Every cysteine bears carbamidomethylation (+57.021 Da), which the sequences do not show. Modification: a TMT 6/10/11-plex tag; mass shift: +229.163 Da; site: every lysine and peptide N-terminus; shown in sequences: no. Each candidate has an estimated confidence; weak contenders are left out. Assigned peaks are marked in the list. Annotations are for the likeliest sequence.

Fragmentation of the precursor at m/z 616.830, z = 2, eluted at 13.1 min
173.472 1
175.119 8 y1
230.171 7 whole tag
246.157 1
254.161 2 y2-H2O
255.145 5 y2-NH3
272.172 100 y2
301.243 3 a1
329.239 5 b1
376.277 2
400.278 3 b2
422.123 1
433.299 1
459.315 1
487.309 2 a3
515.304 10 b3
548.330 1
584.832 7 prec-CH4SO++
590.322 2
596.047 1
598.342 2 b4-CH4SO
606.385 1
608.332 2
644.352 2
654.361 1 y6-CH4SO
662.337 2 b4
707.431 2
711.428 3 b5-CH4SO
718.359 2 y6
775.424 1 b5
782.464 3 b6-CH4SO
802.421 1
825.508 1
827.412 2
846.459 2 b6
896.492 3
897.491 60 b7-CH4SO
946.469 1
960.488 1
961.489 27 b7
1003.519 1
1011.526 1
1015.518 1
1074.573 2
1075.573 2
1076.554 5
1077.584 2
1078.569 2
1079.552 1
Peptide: VADM(ox)LADPR
Assignment confidence: very strong
Close rivals: none found
Modified residues: oxidation on M4 | Molecular formula: C49[13C]4H90N13[15N]O17S | Calculated monoisotopic mass: 1231.6434 Da | Share of listed intensity explained: 84% | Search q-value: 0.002 | Observed mass: 1231.645 Da

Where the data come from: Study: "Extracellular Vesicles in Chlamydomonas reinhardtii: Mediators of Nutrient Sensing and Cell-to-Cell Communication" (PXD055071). Sample origin: Chlamydomonas reinhardtii. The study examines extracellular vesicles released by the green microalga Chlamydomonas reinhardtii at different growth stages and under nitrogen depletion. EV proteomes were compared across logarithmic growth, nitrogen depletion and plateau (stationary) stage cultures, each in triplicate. The sample: material: extracellular vesicles from culture medium. For digestion, trypsin was used. The mass spectrometer used was Orbitrap Fusion, with HCD as the fragmentation method.